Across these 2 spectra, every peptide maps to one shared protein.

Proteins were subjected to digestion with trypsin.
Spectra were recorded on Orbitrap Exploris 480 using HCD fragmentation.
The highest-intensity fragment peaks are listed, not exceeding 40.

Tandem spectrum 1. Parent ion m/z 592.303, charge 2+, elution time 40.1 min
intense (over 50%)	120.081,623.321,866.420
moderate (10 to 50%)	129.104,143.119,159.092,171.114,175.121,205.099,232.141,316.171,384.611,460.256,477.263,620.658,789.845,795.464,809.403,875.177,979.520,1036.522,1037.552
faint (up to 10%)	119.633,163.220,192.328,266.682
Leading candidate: FGLGWYLDGR - 99%
Interpreted peaks:
120.081 Imm-F
143.119 internal-GL-CO
159.092 Imm-W
171.114 internal-GL
175.121 y1
205.099 b2
232.141 y2
460.256 y4
623.321 y5
809.403 y6
866.420 y7
979.520 y8
1036.522 y9

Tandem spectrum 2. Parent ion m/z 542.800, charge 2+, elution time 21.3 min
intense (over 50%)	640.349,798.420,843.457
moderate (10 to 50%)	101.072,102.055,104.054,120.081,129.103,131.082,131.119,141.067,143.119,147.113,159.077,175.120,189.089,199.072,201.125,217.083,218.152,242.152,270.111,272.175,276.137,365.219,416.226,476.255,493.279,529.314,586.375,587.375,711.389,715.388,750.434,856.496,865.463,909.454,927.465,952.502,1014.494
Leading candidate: IQQWLGPSR - 99%
Interpreted peaks:
101.072 Imm-Q
175.120 y1
242.152 b2
416.226 y4
529.314 y5
715.388 y6
843.457 y7
Likely interfering peptide: ASESAFQFAK (2+), giving y1 147.113, b2 159.077, y2 218.152, y3 365.219, y4 493.279, y5 640.349, y6 711.389, y7 798.420, y8 927.465, y9 1014.494

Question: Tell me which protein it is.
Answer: 4-amino-4-deoxy-L-arabinose transferase (C3Y92_16225, A0A4P6HN75, Solidesulfovibrio carbinolicus).

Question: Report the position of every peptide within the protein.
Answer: IQQWLGPSR (95-103), FGLGWYLDGR (464-473).

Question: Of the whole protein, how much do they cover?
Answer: Coverage: 19 of 1060 residues, 2%.